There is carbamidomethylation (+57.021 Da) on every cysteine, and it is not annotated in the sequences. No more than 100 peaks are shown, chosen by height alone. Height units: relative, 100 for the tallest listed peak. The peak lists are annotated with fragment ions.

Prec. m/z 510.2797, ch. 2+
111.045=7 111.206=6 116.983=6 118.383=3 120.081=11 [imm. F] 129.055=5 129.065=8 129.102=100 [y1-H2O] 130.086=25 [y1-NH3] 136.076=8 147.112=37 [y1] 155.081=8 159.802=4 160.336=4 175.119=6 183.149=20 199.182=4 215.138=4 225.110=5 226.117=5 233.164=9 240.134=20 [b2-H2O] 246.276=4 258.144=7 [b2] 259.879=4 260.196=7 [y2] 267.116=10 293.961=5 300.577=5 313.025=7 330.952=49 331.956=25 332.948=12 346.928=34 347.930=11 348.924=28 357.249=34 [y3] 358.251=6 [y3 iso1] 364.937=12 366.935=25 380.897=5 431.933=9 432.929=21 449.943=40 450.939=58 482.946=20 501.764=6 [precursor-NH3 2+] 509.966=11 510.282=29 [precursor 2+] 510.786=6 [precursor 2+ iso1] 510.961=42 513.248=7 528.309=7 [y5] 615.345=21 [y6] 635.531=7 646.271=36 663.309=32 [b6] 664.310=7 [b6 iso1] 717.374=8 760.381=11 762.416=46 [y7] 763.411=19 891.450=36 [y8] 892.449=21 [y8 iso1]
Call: KEFSGNPIK (high)
Explained intensity: 42% | From protein: RNA-binding protein FUS (FUS, P35637) | Protein positions: 357-365 | Organism: Homo sapiens | Measured neutral mass: 1018.545 Da | Residues the ladder does not order: G5-N6

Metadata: Species of origin: Homo sapiens. The experiment used HCD for fragmentation.